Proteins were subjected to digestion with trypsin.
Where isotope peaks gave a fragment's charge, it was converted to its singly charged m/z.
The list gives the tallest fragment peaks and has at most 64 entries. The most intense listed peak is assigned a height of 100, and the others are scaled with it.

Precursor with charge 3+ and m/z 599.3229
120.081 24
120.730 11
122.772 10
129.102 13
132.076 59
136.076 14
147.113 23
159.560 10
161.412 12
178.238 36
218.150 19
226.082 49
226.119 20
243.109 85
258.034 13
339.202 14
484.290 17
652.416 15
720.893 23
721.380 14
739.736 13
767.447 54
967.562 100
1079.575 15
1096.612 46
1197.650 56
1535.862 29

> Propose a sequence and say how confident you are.
NQIGSVTESIDAHLLAK (prob. 0.99)

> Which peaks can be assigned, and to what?
y1-H2O	129.102
y1	147.113
y2	218.150
b2-NH3	226.082
b2	243.109
y9²⁺	484.290
y6	652.416
y14²⁺	720.893
y7	767.447
y9	967.562
y10-NH3	1079.575
y10	1096.612
y11	1197.650
y15-H2O	1535.862

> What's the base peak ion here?
For m/z 967.562, the assignment is y9: the last 9 residues (SIDAHLLAK), charge 1+.

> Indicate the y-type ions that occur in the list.
y1, y2, y6, y7, y9, y10, y11 and y14.

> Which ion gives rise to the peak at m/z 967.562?
m/z 967.562, ion y9, the last 9 residues (SIDAHLLAK), charge 1+.

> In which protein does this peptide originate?
Enolase (LOC118269470, A0A9R0D522, Spodoptera frugiperda), residues 359 to 375; the same sequence is also encoded elsewhere (other genes: 4).